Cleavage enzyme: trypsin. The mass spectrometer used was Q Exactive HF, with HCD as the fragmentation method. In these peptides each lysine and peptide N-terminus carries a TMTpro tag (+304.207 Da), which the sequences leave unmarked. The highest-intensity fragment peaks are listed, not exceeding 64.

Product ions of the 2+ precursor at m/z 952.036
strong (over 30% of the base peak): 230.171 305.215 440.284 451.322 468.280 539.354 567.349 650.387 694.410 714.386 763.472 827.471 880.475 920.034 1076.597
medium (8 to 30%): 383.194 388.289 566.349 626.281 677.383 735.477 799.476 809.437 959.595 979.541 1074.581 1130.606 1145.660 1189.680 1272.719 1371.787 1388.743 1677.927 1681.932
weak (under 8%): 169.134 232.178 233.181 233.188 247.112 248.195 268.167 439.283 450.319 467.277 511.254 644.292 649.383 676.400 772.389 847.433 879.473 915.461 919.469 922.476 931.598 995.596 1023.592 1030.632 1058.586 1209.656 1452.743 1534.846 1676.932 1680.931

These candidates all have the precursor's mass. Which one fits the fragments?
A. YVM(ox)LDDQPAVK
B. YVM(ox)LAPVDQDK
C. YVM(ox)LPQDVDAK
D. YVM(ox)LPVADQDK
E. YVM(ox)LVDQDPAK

Best fit: D
Per candidate, the matched b and y ions number 8 for A, 12 for B, 9 for C, 15 for D and 8 for E.

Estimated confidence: 0.99
Fragment assignments: {"468.28": "b1", "1076.60": "y7", "650.39": "b3-CH4SO", "567.35": "b2", "451.32": "y1", "763.47": "b4-CH4SO", "714.39": "b3", "440.28": "a1", "694.41": "y3", "539.35": "a2", "880.48": "y5", "920.03": "parent-CH4SO++", "305.22": "cleaved tag", "827.47": "b4", "809.44": "y4", "566.35": "y2", "1272.72": "y9-CH4SO", "677.38": "y3-NH3", "959.60": "b6-CH4SO", "799.48": "a4", "1189.68": "y8", "1145.66": "b8-CH4SO", "626.28": "internal-PVADQD", "383.19": "internal-PVAD", "1371.79": "y10-CH4SO", "979.54": "y6", "1388.74": "b10-CH4SO", "1023.59": "b6", "1209.66": "b8", "1030.63": "b7-CH4SO", "1058.59": "y7-H2O", "511.25": "internal-PVADQ", "247.11": "internal-VM(ox)", "676.40": "y3-H2O", "1452.74": "b10", "268.17": "internal-PVA", "995.60": "a6"}